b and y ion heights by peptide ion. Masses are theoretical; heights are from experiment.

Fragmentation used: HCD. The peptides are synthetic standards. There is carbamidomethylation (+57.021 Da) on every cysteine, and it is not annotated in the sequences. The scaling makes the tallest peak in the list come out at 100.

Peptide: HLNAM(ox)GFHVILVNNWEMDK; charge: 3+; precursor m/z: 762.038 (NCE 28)
147.113   31% "y1"
251.150   52% "b2"
262.140   9% "y2"
393.180   11% "y3"
462.711   100% "b8^2"
512.245   91% "b9^2"
522.223   9% "y4"
568.787   51% "b10^2"
625.329   54% "b11^2"
674.863   8% "b12^2"
749.380   11% "y12^2"
787.356   12% "b7"
936.388   39% "y7"
946.467   10% "b16^2"
960.461   13% "y16^2"
1017.482   41% "y17^2"
1035.456   33% "y8"
1074.024   14% "y18^2"
1148.541   49% "y9"
1261.625   54% "y10"
1360.693   21% "y11"

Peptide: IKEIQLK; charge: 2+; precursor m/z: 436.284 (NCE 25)
147.113   5% "y1"
242.186   11% "b2"
260.197   4% "y2"
306.689   1% "b5^2"
371.229   15% "b3"
379.742   53% "y6^2"
388.255   3% "y3"
501.340   12% "y4"
612.372   9% "b5"
630.382   100% "y5"
725.456   3% "b6"
758.477   34% "y6"

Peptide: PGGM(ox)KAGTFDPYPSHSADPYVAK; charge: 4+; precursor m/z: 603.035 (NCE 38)
147.113   67% "y1"
155.081   29% "b2"
159.113   4% "y3^2"
212.103   24% "b3"
218.150   67% "y2"
317.218   24% "y3"
359.138   13% "b4"
480.282   6% "y4"
487.233   13% "b5"
489.721   43% "b10^2"
494.248   26% "y9^2"
537.764   11% "y10^2"
538.247   19% "b11^2"
558.270   8% "b6"
577.334   100% "y5"
586.291   36% "y11^2"
611.602   25% "b18^3"
619.779   5% "b12^2"
667.822   8% "y12^2"
716.340   16% "b8"
716.349   16% "y13^2"
763.398   15% "y7"
850.430   29% "y8"
863.408   13% "b9"
916.899   16% "b18^2"
978.435   17% "b10"
987.489   7% "y9"
1074.521   11% "y10"
1171.574   21% "y11"

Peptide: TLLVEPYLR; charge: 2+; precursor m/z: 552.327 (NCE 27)
175.119   10% "y1"
215.139   90% "b2"
328.223   36% "b3"
427.292   9% "b4"
445.261   16% "y7^2"
548.319   53% "y4"
677.362   65% "y5"
776.430   77% "y6"
889.514   100% "y7"